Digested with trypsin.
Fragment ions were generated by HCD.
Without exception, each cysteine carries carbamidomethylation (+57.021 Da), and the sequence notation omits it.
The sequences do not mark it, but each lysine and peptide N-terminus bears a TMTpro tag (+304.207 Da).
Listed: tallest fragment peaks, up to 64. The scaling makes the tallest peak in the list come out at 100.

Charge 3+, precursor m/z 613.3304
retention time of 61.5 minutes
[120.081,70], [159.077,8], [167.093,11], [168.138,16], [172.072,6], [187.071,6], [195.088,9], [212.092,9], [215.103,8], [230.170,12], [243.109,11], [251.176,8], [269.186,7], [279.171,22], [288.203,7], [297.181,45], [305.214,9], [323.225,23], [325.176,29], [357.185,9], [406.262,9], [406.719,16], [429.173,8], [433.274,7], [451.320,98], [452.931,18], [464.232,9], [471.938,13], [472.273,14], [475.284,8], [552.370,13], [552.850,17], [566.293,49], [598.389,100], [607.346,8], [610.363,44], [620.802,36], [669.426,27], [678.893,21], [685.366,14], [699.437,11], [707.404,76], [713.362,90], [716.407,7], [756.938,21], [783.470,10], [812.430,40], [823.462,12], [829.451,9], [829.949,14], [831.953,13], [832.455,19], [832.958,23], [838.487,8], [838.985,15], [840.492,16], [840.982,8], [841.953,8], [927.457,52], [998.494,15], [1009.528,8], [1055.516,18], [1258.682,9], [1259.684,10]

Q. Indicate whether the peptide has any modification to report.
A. No.

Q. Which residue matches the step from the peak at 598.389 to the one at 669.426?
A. Measured gap 71.037 versus residue mass 71.037: a match to alanine (A).

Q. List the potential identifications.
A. TCFVDAGNAFK
Certainty: 0.99

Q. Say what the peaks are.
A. 120.081 Imm-F, 159.077 internal-DA-CO, 172.072 internal-GN, 187.071 internal-DA, 215.103 internal-VD, 243.109 internal-AGN, 305.214 intact tag, 406.262 b1, 451.320 y1, 566.293 b2, 598.389 y2, 669.426 y3, 685.366 a3, 713.362 b3, 783.470 y4, 812.430 b4, 823.462 y5-NH3, 840.492 y5, 927.457 b5, 998.494 b6, 1009.528 y7-NH3, 1055.516 b7

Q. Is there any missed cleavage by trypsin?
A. No.